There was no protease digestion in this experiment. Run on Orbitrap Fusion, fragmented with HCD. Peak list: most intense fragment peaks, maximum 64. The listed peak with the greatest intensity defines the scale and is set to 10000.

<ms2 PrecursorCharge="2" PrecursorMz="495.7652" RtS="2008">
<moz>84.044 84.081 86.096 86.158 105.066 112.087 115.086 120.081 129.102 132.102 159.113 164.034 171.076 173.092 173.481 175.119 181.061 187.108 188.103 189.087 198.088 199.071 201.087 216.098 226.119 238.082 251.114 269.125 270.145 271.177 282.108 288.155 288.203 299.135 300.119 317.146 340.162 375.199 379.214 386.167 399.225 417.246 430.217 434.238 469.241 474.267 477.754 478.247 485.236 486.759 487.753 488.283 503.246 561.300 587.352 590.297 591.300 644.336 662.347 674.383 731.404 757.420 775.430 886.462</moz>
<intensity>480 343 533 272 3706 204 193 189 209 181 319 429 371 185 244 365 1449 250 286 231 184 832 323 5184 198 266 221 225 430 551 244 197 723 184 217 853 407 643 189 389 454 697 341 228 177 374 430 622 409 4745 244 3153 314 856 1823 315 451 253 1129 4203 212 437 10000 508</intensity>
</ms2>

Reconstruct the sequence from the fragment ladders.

The precursor has m/z 495.7652 and charge 2+, which gives a neutral mass of 989.516 Da.

The y series is read from the C-terminus and starts from water plus a proton (19.018):
y1 132.102: +113.084 = L/I
y2 288.203: +156.101 = R
y3 417.246: +129.043 = E
y4 488.283: +71.037 = A
y5 587.352: +99.069 = V
y6 674.383: +87.031 = S
y7 775.430: +101.047 = T
From the last y ion to the whole peptide (MH+): 215.09 = possibly N + T, or Q + S (order not shown)

Take a proton (1.007) as the start and read the b series from the N-terminus:
b2 216.098: +215.091 = possibly N + T, or Q + S (order not shown)
b3 317.146: +101.048 = T
b5 503.246: +186.100 = possibly S + V (order not shown)

Together the steps give [gap 215.091]TSVAERL, with each open stretch written as its mass. L stands for leucine or isoleucine, which have the same mass.

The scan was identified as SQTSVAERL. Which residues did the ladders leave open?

215.091 = SQ (calculated 215.091)
The peptide's calculated mass is 989.514 Da.

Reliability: secure
Fragment ions:
| m/z | ion |
|---|---|
| 132.102 | y1 |
| 288.203 | y2 |
| 417.246 | y3 |
| 488.283 | y4 |
| 587.352 | y5 |
| 674.383 | y6 |
| 775.430 | y7 |
| 216.098 | b2 |
| 317.146 | b3 |
| 503.246 | b5 |
| 430.217 | b8^2 |
| 271.177 | y2-NH3 |
| 757.420 | y7-H2O |
| 379.214 | y7-H2O^2 |
| 886.462 | y8-NH3 |
| 198.088 | b2-H2O |
| 199.071 | b2-NH3 |
| 299.135 | b3-H2O |
| 300.119 | b3-NH3 |
| 386.167 | b4-H2O |
| 485.236 | b5-H2O |
| 188.103 | a2 |
| 486.759 | parent-H2O^2 |
| 159.113 | int(SV-CO) |
| 171.076 | int(TS-H2O) |
| 173.092 | int(AE-CO) |
| 187.108 | int(SV) |
| 189.087 | int(TS) |
| 201.087 | int(AE) |
| 270.145 | int(TSV-H2O) |
| 288.155 | int(TSV) |
| 84.044 | Imm-E-H2O |
| 86.096 | Imm-L/I |
| 112.087 | Imm-R-NH3 |